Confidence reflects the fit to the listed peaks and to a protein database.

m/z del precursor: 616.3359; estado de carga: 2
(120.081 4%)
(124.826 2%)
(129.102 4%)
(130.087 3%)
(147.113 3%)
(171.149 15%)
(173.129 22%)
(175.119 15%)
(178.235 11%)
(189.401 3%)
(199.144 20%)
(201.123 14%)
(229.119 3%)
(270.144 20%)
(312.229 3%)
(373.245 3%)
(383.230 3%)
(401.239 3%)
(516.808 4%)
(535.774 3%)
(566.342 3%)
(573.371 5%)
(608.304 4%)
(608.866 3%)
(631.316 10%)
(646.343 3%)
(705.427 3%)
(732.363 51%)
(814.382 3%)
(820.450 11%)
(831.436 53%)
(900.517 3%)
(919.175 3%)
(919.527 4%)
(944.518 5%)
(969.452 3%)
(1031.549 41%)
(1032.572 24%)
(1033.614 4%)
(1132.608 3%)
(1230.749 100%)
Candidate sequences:
- VTSIVTQNVDR (0.99)
Modifications: none
Elemental formula: C51H90N16O19
Calculated monoisotopic mass: 1230.6568 Da
Backbone bonds with an ion: 6 of 10
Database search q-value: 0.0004
Observed mass: 1230.657 Da
Ion assignments: a2+ 173.129, y1+ 175.119, b2+ 201.123, b3-H2O+ 270.144, a4+ 373.245, b4-H2O+ 383.230, b4+ 401.239, y5+ 631.316, y6+ 732.363, y7+ 831.436, y8+ 944.518, y9+ 1031.549

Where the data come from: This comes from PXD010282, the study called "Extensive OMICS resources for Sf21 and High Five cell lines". The study's record names Spodoptera frugiperda and Trichoplusia ni. Recorded for this sample: strain: High Five; material: cells; extract: tryptic peptides, high pH reversed-phase prefractionated; method: MaxQuant Andromeda peak list, HCD FTMS. Proteins were subjected to digestion with trypsin. Multiply charged fragments may be listed at their singly charged m/z, since the data were charge-deconvoluted.